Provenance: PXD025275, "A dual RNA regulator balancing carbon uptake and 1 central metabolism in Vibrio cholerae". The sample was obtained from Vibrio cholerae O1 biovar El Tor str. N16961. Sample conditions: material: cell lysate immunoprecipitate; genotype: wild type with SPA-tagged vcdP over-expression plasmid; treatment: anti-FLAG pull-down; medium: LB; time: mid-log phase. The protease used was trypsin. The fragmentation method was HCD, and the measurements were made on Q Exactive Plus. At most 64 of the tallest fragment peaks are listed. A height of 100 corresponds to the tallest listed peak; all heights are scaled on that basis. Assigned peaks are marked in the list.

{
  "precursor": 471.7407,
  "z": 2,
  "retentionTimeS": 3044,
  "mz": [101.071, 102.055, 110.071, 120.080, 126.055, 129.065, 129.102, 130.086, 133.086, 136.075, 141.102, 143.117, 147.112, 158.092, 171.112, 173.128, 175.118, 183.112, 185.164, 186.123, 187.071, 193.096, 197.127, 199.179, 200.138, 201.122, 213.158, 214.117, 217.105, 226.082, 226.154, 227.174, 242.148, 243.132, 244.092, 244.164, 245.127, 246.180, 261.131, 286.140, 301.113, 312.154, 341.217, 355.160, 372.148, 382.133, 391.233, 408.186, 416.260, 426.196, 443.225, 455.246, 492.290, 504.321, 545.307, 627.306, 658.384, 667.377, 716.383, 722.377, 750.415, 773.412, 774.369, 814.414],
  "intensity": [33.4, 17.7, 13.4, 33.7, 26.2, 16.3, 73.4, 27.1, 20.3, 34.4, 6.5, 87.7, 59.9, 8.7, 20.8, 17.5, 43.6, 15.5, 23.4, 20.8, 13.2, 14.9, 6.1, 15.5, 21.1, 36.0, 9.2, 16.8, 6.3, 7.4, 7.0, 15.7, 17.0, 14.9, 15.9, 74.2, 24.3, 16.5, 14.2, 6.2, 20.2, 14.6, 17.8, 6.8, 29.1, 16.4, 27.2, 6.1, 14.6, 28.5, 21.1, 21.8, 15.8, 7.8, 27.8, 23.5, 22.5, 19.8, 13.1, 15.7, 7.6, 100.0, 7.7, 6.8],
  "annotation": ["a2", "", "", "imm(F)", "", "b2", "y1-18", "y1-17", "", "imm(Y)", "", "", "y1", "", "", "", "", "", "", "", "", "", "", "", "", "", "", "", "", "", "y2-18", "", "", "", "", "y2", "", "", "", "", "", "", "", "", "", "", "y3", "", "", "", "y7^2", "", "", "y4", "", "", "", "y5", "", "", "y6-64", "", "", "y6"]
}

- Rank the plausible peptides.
  GAM[Oxidation]YLFPK (confidence 0.99)

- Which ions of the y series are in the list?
  y1, y2, y3, y4, y5, y6 and y7.

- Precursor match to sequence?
  A theoretical m/z of 471.7413 puts the error at -1.3 ppm.

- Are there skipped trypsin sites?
  The peptide contains none.